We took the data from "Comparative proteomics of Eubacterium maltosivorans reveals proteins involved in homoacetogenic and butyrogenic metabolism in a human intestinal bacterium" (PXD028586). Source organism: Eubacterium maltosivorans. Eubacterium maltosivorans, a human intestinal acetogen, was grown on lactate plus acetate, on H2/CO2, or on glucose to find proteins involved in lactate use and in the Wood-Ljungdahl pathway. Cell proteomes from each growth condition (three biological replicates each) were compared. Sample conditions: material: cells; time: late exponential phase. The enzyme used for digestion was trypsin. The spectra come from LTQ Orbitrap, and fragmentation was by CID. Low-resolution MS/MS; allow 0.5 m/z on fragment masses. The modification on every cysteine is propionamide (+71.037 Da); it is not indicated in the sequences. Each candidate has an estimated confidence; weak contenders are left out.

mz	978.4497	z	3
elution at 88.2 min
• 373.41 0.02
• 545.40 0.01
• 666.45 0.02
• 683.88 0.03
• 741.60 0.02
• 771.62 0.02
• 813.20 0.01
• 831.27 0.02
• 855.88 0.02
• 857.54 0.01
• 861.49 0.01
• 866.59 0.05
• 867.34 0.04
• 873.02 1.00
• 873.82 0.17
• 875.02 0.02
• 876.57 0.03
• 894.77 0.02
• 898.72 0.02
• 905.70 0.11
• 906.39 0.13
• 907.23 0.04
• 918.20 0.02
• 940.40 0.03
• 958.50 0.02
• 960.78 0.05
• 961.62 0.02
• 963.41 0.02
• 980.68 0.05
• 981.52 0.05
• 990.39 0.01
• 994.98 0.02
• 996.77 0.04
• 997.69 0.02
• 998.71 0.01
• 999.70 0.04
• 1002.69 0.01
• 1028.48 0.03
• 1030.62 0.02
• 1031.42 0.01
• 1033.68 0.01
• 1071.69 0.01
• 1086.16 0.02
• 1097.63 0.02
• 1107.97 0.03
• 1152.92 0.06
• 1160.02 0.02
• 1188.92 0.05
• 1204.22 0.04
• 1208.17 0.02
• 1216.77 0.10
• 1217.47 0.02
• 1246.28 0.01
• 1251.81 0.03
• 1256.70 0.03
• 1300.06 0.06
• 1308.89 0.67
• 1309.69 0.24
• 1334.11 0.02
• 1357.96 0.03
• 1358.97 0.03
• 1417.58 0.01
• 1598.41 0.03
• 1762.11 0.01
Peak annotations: y9 1028.48; y21++ 1152.92; y23++ 1216.77; y25++ 1308.89; y25+++ 873.02; y26++ 1357.96; y26+++ 905.70
Assignment: SMVPSGASTGAFEAVELRDGDDSRYMGK 0.90
Modifications: none | Elemental formula: C122H193N35O45S2 | Matched intensity: 51% | From protein: Enolase (eno, A0A4P9C965) | Residues: 36-63 | Stretches of unproven order: S1-M2, P4-S5, G6-A7, S8-D19, G20-K28